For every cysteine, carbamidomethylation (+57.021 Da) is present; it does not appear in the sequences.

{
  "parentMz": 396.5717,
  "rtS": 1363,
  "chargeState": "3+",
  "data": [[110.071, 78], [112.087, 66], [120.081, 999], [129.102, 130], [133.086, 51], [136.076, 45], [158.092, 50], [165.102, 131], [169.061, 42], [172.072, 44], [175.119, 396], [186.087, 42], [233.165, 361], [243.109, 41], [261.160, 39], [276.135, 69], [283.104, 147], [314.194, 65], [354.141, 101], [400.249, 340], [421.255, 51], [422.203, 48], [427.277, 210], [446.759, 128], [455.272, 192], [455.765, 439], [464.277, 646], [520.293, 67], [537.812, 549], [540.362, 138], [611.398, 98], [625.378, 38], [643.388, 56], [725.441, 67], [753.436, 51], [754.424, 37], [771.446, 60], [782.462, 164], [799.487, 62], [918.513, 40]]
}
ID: LFQGNALLRR
Chance of being right: 0.90
Other candidates: n/a
Modifications: none
Theoretical neutral mass: 1186.6935 Da
Matched intensity: 77%
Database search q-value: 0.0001
Protein match: Small ribosomal subunit protein uS4 (RpS9, P55935)
Taxon: Drosophila melanogaster
Order not fixed by the main ion series: G4-R9
Labelled peaks:
120.08	F immonium
464.28	y8^2
537.81	y9^2
455.77	y8-17^2
175.12	y1
233.17	a2
400.25	y7^2
427.28	y3-17
782.46	y7-17
540.36	y4-17
611.40	y5-17
276.14	int. FQ
725.44	y6-17
112.09	R-17 immonium
314.19	y2-17
799.49	y7
158.09	y1-17
172.07	int. GN
186.09	int. QG
243.11	int. GNA
261.16	b2

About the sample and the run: Organism: Drosophila melanogaster. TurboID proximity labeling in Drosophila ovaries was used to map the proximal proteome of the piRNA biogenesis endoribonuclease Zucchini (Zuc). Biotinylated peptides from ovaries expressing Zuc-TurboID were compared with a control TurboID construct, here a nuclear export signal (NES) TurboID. Conditions of this sample: material: ovary; genotype: transgenic Zucchini-TurboID; treatment: bait: Zucchini-TurboID; extract: streptavidin-enriched biotinylated peptides. Enzyme: trypsin. Peptides were fragmented with HCD and the spectra were recorded on Orbitrap Eclipse.